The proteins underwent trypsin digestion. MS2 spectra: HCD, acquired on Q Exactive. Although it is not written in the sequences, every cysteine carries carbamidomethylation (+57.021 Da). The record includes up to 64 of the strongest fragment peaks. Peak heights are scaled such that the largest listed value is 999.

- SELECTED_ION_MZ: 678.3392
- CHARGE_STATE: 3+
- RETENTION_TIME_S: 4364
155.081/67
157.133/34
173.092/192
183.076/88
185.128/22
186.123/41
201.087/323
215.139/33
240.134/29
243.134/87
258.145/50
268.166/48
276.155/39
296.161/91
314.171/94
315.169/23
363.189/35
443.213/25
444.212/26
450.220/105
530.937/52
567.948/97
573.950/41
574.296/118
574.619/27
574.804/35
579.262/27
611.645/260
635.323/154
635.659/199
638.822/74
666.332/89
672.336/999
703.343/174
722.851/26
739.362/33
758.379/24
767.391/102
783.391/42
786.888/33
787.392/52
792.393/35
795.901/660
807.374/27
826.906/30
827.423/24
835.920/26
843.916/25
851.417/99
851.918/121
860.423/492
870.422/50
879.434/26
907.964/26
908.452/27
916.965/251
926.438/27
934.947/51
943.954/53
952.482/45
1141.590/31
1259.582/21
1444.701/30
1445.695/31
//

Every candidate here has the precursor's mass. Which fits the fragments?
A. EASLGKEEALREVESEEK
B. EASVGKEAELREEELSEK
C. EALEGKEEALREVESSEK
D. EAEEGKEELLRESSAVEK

(C)

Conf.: 0.99
Fragment annotation: 276.16 (y2+ +EK); 363.19 (y3+ +S); 450.22 (y4+ +S); 579.26 (y5+ +E); 807.37 (y7+ +EV); 574.30 (y10++ +ALR); 638.82 (y11++ +E); 703.34 (y12++ +E); 767.39 (y13++ +K); 795.90 (y14++ +G); 860.42 (y15++ +E); 573.95 (y15+++); 916.97 (y16++ +L); 611.65 (y16+++); 952.48 (y17++ +A); 635.32 (y17+++); 201.09 (b2+ +EA); 314.17 (b3+ +L); 443.21 (b4+ +E); 792.39 (b14++); 835.92 (b15++ +S); 879.43 (b16++ +S); 943.95 (b17++ +E); 258.15 (y2-H2O+); 758.38 (y13-H2O++); 787.39 (y14-NH3++); 851.42 (y15-H2O++); 907.96 (y16-H2O++); 908.45 (y16-NH3++); 183.08 (b2-H2O+); 296.16 (b3-H2O+); 739.36 (b7-H2O+); 783.39 (b14-H2O++); 826.91 (b15-H2O++); 870.42 (b16-H2O++); 934.95 (b17-H2O++); 173.09 (a2+); 672.34 (precursor-H2O+++); 157.13 (int AL-CO); 185.13 (int AL); 186.12 (int GK); 215.14 (int LE-CO); 243.13 (int LE); 315.17 (int EGK); 635.66 (y17+++ M+1); 851.92 (y15-H2O++ M+1)